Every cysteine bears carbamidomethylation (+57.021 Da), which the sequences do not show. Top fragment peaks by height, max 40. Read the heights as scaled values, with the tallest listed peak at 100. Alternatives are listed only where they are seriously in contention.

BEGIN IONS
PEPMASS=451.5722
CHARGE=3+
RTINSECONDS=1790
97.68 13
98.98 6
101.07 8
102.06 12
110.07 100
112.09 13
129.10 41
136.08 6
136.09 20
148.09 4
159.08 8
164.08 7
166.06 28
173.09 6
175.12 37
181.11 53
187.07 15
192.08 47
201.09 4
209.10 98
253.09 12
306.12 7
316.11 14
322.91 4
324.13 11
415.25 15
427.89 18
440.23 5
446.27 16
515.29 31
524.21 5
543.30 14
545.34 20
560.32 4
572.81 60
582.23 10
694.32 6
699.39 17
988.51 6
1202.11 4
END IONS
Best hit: AHDAELGVQTRR [0.99]
Formula: C55H93N21O19 | Theoretical neutral mass: 1351.6957 Da | Error: -0.7 ppm | Backbone bonds with an ion: 7 of 11 | From protein: Dnaj-like protein (LtaPh_3011400, A0A640KMY6) | Taxon: Leishmania tarentolae | Measured neutral mass: 1351.695 Da | Residues the ladder does not order: A4-E5, L6-G7, Q9-R11
Ions assigned: 101.07 [immonium Q]; 102.06 [immonium E]; 110.07 [immonium H]; 112.09 [immonium R-NH3]; 159.08 [DA-CO internal]; 173.09 [AE-CO internal]; 175.12 [y1+]; 181.11 [a2+]; 187.07 [DA internal]; 201.09 [AE internal]; 209.10 [b2+]; 253.09 [HD internal]; 306.12 [b3-H2O+]; 316.11 [DAE internal]; 324.13 [b3+]; 415.25 [y7++]; 427.89 [y11+++]; 515.29 [y9++]; 524.21 [b5+]; 543.30 [y4-NH3+]; 560.32 [y4+]; 572.81 [y10++]; 694.32 [b7+]; 699.39 [y6-NH3+]

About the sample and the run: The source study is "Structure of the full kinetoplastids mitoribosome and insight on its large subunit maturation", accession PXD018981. Species listed for the study: Leishmania tarentolae and Trypanosoma cruzi cruzi. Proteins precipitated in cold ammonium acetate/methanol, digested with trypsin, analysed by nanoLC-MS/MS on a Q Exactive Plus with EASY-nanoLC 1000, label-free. Proteins were cut into peptides with trypsin. The technique used to fragment the peptides was HCD.